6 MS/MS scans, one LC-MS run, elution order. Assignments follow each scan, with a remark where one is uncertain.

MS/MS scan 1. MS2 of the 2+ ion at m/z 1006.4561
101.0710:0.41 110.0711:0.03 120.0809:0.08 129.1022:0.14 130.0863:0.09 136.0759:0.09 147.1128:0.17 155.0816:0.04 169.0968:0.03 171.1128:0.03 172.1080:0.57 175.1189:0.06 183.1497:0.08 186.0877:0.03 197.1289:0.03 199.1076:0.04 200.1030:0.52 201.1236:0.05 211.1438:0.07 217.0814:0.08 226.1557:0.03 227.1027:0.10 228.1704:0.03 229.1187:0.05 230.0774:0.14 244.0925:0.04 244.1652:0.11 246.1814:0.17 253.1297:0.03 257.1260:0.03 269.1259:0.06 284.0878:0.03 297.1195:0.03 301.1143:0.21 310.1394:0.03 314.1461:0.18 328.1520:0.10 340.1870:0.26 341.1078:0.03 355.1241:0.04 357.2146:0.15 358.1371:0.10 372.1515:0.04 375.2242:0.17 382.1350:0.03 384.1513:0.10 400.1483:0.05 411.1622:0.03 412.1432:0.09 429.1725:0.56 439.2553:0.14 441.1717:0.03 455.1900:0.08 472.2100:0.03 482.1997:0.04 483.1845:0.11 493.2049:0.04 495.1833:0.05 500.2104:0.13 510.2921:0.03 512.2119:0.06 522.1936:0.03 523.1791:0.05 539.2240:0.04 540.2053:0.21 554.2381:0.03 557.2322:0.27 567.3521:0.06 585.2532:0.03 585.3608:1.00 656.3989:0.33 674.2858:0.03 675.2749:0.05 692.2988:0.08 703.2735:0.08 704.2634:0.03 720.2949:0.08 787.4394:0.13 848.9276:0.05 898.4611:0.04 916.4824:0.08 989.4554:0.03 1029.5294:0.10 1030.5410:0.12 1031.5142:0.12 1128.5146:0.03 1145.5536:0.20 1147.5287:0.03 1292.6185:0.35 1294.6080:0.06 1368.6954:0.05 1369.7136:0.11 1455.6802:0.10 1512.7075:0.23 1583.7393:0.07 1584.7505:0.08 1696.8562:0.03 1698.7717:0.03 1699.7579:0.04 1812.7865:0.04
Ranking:
  [Carbamidomethyl]-AANDAGYFNDEMAPIEVK 0.30
Peaks accounted for:
- 101.0710: a_1
- 120.0809: F immonium
- 129.1022: y_1-H2O
- 130.0863: y_1-NH3
- 136.0759: Y immonium
- 147.1128: y_1
- 169.0968: internal AP
- 172.1080: a_2
- 183.1497: internal PI-CO
- 186.0877: internal AN
- 200.1030: b_2
- 201.1236: internal EV-CO
- 211.1438: internal PI
- 228.1704: y_2-H2O
- 229.1187: internal EV
- 230.0774: internal ND
- 244.0925: internal DAG
- 246.1814: y_2
- 297.1195: b_3-NH3
- 301.1143: internal AND
- 314.1461: b_3
- 340.1870: internal PIE
- 357.2146: y_3-H2O
- 358.1371: internal NDAG
- 372.1515: internal ANDA
- 375.2242: y_3
- 411.1622: b_4-H2O
- 412.1432: b_4-NH3
- 429.1725: b_4
- 439.2553: internal PIEV
- 482.1997: b_5-H2O
- 483.1845: b_5-NH3
- 500.2104: b_5
- 539.2240: b_6-H2O
- 540.2053: b_6-NH3
- 557.2322: b_6
- 567.3521: y_5-H2O
- 585.3608: y_5
- 656.3989: y_6
- 692.2988: a_7
- 703.2735: b_7-NH3
- 720.2949: b_7
- 787.4394: y_7
- 916.4824: y_8
- 1031.5142: y_9
- 1128.5146: y_10-NH3
- 1145.5536: y_10
- 1292.6185: y_11
- 1455.6802: y_12
- 1512.7075: y_13
- 1583.7393: y_14
- 1584.7505: y_14 iso1
- 1698.7717: y_15

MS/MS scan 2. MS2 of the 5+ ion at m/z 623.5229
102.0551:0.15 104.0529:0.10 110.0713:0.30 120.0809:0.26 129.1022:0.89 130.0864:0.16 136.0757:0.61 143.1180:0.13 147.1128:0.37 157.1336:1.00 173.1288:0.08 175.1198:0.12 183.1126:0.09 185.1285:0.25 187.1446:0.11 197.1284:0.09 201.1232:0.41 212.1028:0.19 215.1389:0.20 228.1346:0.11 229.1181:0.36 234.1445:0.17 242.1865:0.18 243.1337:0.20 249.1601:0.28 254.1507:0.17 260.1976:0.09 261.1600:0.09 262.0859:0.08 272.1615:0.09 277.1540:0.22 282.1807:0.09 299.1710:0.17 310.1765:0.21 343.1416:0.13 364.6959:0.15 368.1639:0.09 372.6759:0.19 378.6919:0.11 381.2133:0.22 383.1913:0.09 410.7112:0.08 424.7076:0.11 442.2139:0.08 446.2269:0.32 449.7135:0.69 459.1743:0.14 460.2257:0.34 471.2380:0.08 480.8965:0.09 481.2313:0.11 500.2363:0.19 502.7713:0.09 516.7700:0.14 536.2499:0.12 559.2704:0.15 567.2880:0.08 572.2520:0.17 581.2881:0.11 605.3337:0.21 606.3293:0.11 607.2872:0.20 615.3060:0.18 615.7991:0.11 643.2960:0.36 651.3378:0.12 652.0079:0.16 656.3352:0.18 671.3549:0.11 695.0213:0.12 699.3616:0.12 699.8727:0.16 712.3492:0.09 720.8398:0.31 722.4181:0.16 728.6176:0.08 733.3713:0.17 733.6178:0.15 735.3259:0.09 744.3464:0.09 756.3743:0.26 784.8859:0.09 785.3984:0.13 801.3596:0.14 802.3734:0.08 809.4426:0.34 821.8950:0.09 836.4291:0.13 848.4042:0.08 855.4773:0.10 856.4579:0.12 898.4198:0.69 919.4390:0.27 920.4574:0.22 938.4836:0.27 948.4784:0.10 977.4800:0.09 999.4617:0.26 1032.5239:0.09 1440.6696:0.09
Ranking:
  ALSD[Dehydrated]HHIYLEGTLLKPNMVTPGHAC[Carbamidomethyl]TQK 0.85
  ALS[Dehydrated]DHHIYLEGTLLKPNMVTPGHAC[Carbamidomethyl]TQK 0.05
The fragments leave the site open.
Calculated monoisotopic mass: 3112.5586 Da
Peaks accounted for under the best match:
- 102.0551: E immonium
- 104.0529: M immonium
- 110.0713: H immonium
- 129.1022: y_1-H2O
- 130.0864: y_1-NH3
- 136.0757: Y immonium
- 147.1128: y_1
- 157.1336: a_2
- 173.1288: internal LS-CO
- 183.1126: internal LS-H2O
- 185.1285: b_2
- 187.1446: internal TL-CO
- 197.1284: internal TL-H2O
- 201.1232: internal LS
- 212.1028: internal PN
- 215.1389: internal TL
- 242.1865: internal LK
- 243.1337: internal LE
- 249.1601: internal IY-CO
- 254.1507: b_3-H2O
- 262.0859: internal C[Carbamidomethyl]T
- 272.1615: b_3
- 277.1540: internal IY
- 343.1416: internal PNM
- 372.6759: y_6^2
- 378.6919: b_7^2
- 442.2139: internal PNMV
- 449.7135: y_8^2
- 459.1743: internal SD[Dehydrated]HH
- 460.2257: b_8^2
- 471.2380: internal KPNM
- 480.8965: y_13^3
- 481.2313: y_13^3 iso1
- 500.2363: y_9^2
- 516.7700: b_9^2
- 536.2499: y_4
- 581.2881: b_10^2
- 607.2872: y_5
- 643.2960: b_6
- 720.8398: y_13^2
- 744.3464: y_6
- 756.3743: b_7
- 784.8859: y_14^2
- 801.3596: y_7
- 836.4291: b_23^3
- 898.4198: y_8
- 919.4390: b_8
- 999.4617: y_9
- 1032.5239: b_9
- 1440.6696: y_13

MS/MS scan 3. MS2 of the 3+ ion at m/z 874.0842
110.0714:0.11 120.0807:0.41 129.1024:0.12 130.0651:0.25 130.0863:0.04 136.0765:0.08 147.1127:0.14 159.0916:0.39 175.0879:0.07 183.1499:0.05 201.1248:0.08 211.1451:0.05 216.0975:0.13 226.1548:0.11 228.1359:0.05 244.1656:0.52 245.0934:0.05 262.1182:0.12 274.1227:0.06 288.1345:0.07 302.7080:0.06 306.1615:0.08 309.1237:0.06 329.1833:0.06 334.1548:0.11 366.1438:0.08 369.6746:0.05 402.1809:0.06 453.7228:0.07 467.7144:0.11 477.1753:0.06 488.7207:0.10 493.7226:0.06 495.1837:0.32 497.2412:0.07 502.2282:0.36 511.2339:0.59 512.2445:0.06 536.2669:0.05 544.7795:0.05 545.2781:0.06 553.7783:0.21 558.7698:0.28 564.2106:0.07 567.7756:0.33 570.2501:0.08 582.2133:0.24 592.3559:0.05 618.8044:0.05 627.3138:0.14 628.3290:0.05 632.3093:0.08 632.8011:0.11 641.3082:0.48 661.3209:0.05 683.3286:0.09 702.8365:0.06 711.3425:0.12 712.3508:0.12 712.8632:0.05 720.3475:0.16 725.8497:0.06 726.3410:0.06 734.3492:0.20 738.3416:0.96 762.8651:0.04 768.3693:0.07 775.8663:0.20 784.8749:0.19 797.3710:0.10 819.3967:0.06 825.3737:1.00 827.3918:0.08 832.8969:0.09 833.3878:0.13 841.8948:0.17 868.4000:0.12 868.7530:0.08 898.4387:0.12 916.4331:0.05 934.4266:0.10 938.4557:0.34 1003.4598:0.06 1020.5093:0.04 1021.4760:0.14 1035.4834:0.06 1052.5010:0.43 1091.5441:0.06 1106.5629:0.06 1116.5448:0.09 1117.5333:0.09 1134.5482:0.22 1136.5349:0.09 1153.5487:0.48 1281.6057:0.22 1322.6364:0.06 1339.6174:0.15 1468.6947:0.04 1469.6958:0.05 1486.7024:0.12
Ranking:
  FNGGGHINHSIFWTNLSPN[Ammonia-loss]GGGEPK 0.70
Peaks accounted for:
- 110.0714: H immonium
- 120.0807: F immonium
- 129.1024: y_1-H2O
- 130.0863: y_1-NH3
- 147.1127: y_1
- 159.0916: W immonium
- 201.1248: internal SI
- 216.0975: internal TN
- 226.1548: y_2-H2O
- 228.1359: internal IN
- 244.1656: y_2
- 245.0934: b_2-NH3
- 262.1182: b_2
- 288.1345: internal WT
- 306.1615: internal FW-CO
- 329.1833: internal TNL
- 334.1548: internal FW
- 366.1438: internal PN[Ammonia-loss]GGG
- 369.6746: y_8^2
- 467.7144: b_9^2
- 495.1837: internal PN[Ammonia-loss]GGGE
- 502.2282: b_10-H2O^2
- 511.2339: b_10^2
- 558.7698: b_11-H2O^2
- 567.7756: b_11^2
- 632.3093: b_12-H2O^2
- 632.8011: b_12-NH3^2
- 641.3082: b_12^2
- 661.3209: y_13-H2O^2
- 683.3286: b_7
- 734.3492: b_13^2
- 738.3416: y_8
- 775.8663: b_14-H2O^2
- 784.8749: b_14^2
- 797.3710: b_8
- 825.3737: y_9
- 832.8969: b_15-H2O^2
- 833.3878: b_15-NH3^2
- 841.8948: b_15^2
- 868.4000: precursor-NH3^3
- 898.4387: b_16^2
- 934.4266: b_9
- 938.4557: y_10
- 1003.4598: b_10-H2O
- 1035.4834: y_11-NH3
- 1052.5010: y_11
- 1116.5448: b_11-H2O
- 1134.5482: b_11
- 1136.5349: y_12-NH3
- 1153.5487: y_12
- 1281.6057: b_12
- 1339.6174: y_13
- 1468.6947: y_14-H2O
- 1469.6958: y_14-H2O iso1
- 1486.7024: y_14

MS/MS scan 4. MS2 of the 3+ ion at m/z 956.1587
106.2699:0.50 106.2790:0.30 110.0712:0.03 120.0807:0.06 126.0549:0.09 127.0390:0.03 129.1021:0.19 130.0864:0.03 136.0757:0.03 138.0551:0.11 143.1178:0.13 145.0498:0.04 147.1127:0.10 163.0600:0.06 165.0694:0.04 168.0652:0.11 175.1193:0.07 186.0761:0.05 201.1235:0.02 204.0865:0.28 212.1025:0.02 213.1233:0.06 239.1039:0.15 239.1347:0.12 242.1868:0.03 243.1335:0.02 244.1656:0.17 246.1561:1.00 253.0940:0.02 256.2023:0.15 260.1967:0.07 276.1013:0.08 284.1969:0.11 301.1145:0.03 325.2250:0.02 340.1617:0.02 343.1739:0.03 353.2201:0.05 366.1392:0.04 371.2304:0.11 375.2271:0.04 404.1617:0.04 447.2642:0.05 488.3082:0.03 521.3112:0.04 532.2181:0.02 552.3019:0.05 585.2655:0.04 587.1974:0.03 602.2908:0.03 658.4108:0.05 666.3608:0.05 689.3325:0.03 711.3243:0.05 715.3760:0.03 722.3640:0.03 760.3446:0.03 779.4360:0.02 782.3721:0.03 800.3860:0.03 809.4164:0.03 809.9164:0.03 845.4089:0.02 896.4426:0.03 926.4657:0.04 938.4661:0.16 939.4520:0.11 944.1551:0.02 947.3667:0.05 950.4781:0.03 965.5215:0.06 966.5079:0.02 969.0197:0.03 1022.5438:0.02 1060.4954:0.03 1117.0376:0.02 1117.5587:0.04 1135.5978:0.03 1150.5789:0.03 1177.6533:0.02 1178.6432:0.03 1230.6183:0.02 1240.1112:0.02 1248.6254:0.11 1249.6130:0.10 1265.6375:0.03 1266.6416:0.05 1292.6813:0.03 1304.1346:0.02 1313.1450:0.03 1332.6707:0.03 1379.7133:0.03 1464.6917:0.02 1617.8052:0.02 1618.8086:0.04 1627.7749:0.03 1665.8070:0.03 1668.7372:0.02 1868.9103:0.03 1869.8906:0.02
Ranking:
  KIEPELD[Dehydrated]GSAQVTSHDASTNGLINFIK 0.25
  KIEPELDGS[Dehydrated]AQVTSHDASTNGLINFIK 0.05
  KIEPE[Dehydrated]LDGSAQVTSHDASTNGLINFIK 0.05
The fragments leave the site open.
Peaks accounted for under the best match:
- 110.0712: H immonium
- 120.0807: F immonium
- 129.1021: y_1-H2O
- 130.0864: y_1-NH3
- 147.1127: y_1
- 242.1868: b_2
- 260.1967: y_2
- 353.2201: b_3-H2O
- 371.2304: b_3
- 521.3112: y_4
- 715.3760: y_13^2
- 809.4164: y_15^2
- 809.9164: y_15^2 iso1
- 845.4089: b_16^2
- 950.4781: precursor-NH3^3
- 1060.4954: b_21^2
- 1117.0376: b_22^2
- 1150.5789: b_11
- 1177.6533: y_11
- 1230.6183: b_24^2
- 1240.1112: y_24-NH3^2
- 1248.6254: y_24^2
- 1292.6813: y_12
- 1304.1346: b_25^2
- 1313.1450: y_25^2
- 1332.6707: b_13-H2O
- 1617.8052: y_15
- 1618.8086: y_15 iso1

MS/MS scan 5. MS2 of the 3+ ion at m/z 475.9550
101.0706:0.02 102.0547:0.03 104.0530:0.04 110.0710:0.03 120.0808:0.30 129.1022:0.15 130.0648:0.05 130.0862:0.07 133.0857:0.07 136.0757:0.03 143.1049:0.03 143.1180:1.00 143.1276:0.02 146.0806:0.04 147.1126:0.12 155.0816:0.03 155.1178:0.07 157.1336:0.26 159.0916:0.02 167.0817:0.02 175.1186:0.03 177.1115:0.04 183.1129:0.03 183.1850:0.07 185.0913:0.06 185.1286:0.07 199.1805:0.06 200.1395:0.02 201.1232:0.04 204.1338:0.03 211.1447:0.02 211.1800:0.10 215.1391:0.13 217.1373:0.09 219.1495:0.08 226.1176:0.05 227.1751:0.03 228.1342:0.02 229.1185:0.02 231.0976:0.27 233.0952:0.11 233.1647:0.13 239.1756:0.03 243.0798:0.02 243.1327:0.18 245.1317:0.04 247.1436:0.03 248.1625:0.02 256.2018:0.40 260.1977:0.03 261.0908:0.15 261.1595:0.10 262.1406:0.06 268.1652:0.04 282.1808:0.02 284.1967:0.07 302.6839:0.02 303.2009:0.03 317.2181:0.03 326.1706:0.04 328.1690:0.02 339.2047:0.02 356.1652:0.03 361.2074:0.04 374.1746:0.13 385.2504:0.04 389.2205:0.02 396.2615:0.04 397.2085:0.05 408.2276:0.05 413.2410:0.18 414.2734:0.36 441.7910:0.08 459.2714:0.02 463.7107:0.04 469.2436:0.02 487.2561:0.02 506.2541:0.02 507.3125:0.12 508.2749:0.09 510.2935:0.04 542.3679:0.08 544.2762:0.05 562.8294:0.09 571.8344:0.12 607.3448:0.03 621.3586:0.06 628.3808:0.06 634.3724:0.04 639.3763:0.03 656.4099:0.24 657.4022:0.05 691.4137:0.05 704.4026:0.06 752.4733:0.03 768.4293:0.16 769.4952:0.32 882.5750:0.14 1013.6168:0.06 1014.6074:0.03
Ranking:
  [Carbamidomethyl]-LLEMILNKPGLK 0.90
Calculated monoisotopic mass: 1424.8425 Da
Peaks accounted for:
- 102.0547: E immonium
- 104.0530: M immonium
- 129.1022: y_1-H2O
- 130.0862: y_1-NH3
- 143.1180: a_1
- 147.1126: y_1
- 155.0816: internal PG
- 199.1805: internal IL-CO
- 200.1395: internal LN-CO
- 215.1391: internal LE-CO
- 217.1373: internal MI-CO
- 227.1751: internal IL
- 228.1342: internal LN
- 233.0952: internal EM-CO
- 243.0798: internal EM-H2O
- 243.1327: internal LE
- 245.1317: internal MI
- 256.2018: a_2
- 260.1977: y_2
- 261.0908: internal EM
- 268.1652: internal PGL
- 284.1967: b_2
- 317.2181: y_3
- 356.1652: internal LEM-H2O
- 374.1746: internal LEM
- 385.2504: y_7^2
- 396.2615: y_4-H2O
- 413.2410: b_3
- 414.2734: y_4
- 441.7910: y_8^2
- 487.2561: internal LEMI
- 507.3125: y_9^2
- 542.3679: y_5
- 544.2762: b_4
- 562.8294: y_10-H2O^2
- 571.8344: y_10^2
- 628.3808: y_11^2
- 639.3763: y_6-NH3
- 656.4099: y_6
- 752.4733: y_7-NH3
- 769.4952: y_7
- 882.5750: y_8
- 1013.6168: y_9

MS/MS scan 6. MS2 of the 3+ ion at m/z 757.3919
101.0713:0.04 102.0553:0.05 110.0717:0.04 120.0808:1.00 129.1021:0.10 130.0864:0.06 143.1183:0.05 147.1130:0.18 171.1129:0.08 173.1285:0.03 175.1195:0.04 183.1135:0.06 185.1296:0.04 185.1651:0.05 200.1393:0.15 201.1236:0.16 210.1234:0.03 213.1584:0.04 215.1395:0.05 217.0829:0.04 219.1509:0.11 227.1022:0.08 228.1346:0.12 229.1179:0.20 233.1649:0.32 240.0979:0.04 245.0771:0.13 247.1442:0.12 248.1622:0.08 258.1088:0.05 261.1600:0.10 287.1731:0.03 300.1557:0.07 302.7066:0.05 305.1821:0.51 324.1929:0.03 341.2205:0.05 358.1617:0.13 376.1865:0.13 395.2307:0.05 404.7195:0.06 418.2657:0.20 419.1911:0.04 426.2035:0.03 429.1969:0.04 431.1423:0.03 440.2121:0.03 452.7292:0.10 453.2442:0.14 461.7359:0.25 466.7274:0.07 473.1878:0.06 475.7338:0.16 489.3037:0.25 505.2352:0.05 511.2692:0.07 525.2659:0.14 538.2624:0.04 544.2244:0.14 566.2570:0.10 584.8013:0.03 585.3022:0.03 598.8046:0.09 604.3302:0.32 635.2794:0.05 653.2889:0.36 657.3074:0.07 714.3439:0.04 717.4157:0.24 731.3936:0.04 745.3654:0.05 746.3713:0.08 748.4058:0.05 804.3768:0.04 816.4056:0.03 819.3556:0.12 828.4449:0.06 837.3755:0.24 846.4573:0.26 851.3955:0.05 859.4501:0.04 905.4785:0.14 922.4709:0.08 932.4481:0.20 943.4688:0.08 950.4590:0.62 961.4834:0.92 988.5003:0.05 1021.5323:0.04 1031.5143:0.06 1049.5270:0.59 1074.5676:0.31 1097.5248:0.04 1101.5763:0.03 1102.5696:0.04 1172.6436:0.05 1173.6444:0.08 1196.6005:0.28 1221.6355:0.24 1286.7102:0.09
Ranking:
  VAEEH[Oxidation]APSIVFIDEIDAIGTK 0.45
  VAEEHAP[Oxidation]SIVFIDEIDAIGTK 0.10
The fragments leave the site open.
Peaks accounted for under the best match:
- 102.0553: E immonium
- 110.0717: H immonium
- 120.0808: F immonium
- 129.1021: y_1-H2O
- 130.0864: y_1-NH3
- 143.1183: a_2
- 147.1130: y_1
- 171.1129: b_2
- 185.1296: internal AI
- 185.1651: internal IV-CO
- 201.1236: y_4-NH3^2
- 213.1584: internal IV
- 217.0829: internal DE-CO
- 219.1509: internal VF-CO
- 229.1179: internal ID
- 233.1649: internal FI-CO
- 245.0771: internal DE
- 247.1442: internal VF
- 248.1622: y_2
- 261.1600: internal FI
- 287.1731: y_3-H2O
- 300.1557: b_3
- 305.1821: y_3
- 358.1617: internal IDE
- 376.1865: internal FID
- 418.2657: y_4
- 419.1911: b_8^2
- 429.1969: b_4
- 466.7274: b_9-H2O^2
- 473.1878: internal DEID
- 475.7338: b_9^2
- 489.3037: y_5
- 525.2659: b_10^2
- 598.8046: b_11^2
- 604.3302: y_6
- 635.2794: b_6-H2O
- 653.2889: b_6
- 717.4157: y_7
- 828.4449: y_8-H2O
- 837.3755: b_8
- 846.4573: y_8
- 932.4481: b_9-H2O
- 943.4688: y_9-H2O
- 950.4590: b_9
- 961.4834: y_9
- 1021.5323: a_10
- 1031.5143: b_10-H2O
- 1049.5270: b_10
- 1074.5676: y_10
- 1196.6005: b_11
- 1221.6355: y_11

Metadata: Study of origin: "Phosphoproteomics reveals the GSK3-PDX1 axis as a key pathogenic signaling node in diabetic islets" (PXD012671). Organisms in this study: Homo sapiens and Mus musculus. Recorded for this sample: material: pancreatic islets. The peptides come from proteins digested with trypsin. Instrument and fragmentation method: Q Exactive, HCD.